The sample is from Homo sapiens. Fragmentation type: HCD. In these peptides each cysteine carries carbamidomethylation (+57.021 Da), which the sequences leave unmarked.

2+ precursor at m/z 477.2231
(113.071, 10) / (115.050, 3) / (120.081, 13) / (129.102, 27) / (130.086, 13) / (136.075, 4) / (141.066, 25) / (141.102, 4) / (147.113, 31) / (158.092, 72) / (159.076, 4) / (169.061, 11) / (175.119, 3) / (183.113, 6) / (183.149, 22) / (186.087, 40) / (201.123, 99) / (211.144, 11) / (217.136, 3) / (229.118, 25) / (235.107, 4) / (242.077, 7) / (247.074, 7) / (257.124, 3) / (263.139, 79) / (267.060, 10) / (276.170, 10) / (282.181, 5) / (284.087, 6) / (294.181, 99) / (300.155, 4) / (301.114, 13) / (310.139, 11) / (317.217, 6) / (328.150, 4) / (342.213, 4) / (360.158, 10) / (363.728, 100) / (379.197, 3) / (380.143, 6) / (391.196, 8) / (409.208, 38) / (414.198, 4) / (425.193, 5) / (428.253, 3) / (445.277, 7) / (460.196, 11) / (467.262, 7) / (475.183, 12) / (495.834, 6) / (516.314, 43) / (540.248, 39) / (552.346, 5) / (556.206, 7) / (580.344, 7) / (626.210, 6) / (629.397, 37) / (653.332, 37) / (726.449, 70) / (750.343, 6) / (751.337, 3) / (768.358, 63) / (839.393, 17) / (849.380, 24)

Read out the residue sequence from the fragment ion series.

Precursor: m/z 477.2231; charge: 2+; neutral mass: 952.432 Da.

The y-ion series, read from the C-terminus, with a start of 19.018 (water plus a proton):
y1 147.113: +128.095 = K
y2 294.181: +147.068 = F
y3 409.208: +115.027 = D
y4 540.248: +131.040 = M
y5 653.332: +113.084 = L/I
y6 768.358: +115.026 = D
y7 839.393: +71.035 = A
From: last y ion; to: whole peptide (MH+); difference: 114.05 = N

b ladder, read from the N-terminal end, beginning with a proton (1.007):
b2 186.087: +185.080 = maybe A + N, or G + Q; order not shown
b3 301.114: +115.027 = D
b4 414.198: +113.084 = L/I

NADLMDFK matches; calculated mass 952.432 Da. The mass differences alone cannot distinguish L from I.

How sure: almost certain
Ion assignments: y1 (147.113), y2 (294.181), y3 (409.208), y4 (540.248), y5 (653.332), y6 (768.358), y7 (839.393), b2 (186.087), b3 (301.114), b4 (414.198), y1-H2O (129.102), y1-NH3 (130.086), y2-H2O (276.170), y3-H2O (391.196), y6-H2O (750.343), y6-NH3 (751.337), b2-NH3 (169.061), b3-NH3 (284.087), a2 (158.092), internal MD (247.074), internal ADL (300.155), internal DLM (360.158), internal DLMD (475.183), Imm-F (120.081)
Another precursor seems to contribute: DLPLAQGIK, 2+, precursor 477.78. Ions: b2 (229.118), y3 (317.217), y4 (445.277), y5 (516.314), y6 (629.397), y7 (726.449)